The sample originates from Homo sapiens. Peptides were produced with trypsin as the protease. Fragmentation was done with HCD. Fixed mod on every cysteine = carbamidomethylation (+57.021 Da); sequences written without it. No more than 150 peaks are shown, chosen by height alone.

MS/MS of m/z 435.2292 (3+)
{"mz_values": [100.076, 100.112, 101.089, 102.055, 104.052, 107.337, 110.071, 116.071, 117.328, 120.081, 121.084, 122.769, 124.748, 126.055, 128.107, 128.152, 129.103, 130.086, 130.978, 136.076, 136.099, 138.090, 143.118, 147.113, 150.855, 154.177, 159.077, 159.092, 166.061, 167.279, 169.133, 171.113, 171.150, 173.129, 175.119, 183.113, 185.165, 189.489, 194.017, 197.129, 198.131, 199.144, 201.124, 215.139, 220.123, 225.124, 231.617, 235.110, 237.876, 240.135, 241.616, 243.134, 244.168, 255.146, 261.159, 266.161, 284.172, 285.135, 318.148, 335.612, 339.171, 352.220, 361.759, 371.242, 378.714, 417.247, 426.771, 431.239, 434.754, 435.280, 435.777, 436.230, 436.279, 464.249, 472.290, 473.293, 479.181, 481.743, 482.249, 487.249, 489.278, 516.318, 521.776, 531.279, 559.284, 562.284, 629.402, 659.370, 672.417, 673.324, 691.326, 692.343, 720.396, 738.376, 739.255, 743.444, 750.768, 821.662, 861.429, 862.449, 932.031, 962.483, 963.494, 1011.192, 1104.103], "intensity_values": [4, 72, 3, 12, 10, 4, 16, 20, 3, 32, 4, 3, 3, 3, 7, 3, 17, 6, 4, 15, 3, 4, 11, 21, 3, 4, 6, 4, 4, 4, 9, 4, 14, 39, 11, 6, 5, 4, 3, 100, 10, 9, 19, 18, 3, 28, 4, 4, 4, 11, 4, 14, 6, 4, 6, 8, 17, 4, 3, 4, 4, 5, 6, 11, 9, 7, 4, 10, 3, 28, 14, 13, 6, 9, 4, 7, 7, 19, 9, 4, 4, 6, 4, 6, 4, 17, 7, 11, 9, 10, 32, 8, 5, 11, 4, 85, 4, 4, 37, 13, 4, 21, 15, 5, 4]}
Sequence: [Acetyl]-TVVTGIEMFHK
Posterior probability: 99%
Mods: acetylation on the N-terminus | Elemental formula: C59H94N14O17S | Precursor error: +1.2 ppm | Share of listed intensity explained: 34% | Bonds covered: 8 of 10 | Protein match: Elongation factor Tu, mitochondrial (TUFM, P49411)
Fragment assignments: 147.113 is y1; 284.172 is y2; 431.239 is y3; 562.284 is y4; 691.326 is y5; 861.429 is y7; 962.483 is y8; 481.743 is y8(2+); 531.279 is y9(2+); 243.134 is b2; 129.103 is y1-H2O; 130.086 is y1-NH3; 266.161 is y2-H2O; 673.324 is y5-H2O; 225.124 is b2-H2O; 116.071 is a1; 215.139 is a2; 102.055 is imm(E); 104.052 is imm(M); 110.071 is imm(H); 120.081 is imm(F); 121.084 is imm(F) 13C; 482.249 is y8(2+) 13C; 963.494 is y8 13C